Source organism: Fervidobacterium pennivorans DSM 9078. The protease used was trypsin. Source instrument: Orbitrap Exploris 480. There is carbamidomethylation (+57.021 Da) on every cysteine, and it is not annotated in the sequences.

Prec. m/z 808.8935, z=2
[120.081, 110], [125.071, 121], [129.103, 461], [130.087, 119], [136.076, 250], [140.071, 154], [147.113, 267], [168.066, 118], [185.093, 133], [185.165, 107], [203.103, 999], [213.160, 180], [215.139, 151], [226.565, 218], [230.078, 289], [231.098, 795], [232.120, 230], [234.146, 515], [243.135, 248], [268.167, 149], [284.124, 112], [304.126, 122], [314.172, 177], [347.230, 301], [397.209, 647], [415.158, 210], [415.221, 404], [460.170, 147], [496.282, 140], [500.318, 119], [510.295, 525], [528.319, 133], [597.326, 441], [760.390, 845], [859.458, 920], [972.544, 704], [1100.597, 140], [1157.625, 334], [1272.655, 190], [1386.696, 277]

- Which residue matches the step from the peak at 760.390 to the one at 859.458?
  The peaks are 99.068 apart, matching valine (V) with residue mass 99.068.

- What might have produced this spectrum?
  {"TENDGQIVYSYLSK": 0.99}

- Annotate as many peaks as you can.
  129.10: y1-H2O; 130.09: y1-NH3; 136.08: immonium Y; 147.11: y1; 185.17: int(IV-CO); 203.10: a2; 213.16: int(IV); 230.08: int(ND); 231.10: b2; 234.15: y2; 347.23: y3; 415.16: int(NDGQ); 460.17: b4; 510.30: y4; 597.33: y5; 760.39: y6; 859.46: y7; 972.54: y8; 1100.60: y9; 1157.63: y10; 1272.66: y11; 1386.70: y12

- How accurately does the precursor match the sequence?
  The calculated m/z equals 808.8938; accordingly, the error equals -0.3 ppm.

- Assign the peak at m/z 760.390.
  The identity of the m/z 760.390 peak is y6: the last 6 residues (YSYLSK), charge 1+.

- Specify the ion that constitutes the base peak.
  The peak at m/z 203.103 comes from a2, that is, the first 2 residues (TE), charge 1+, minus CO.

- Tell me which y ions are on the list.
  y1, y2, y3, y4, y5, y6, y7, y8, y9, y10, y11 and y12.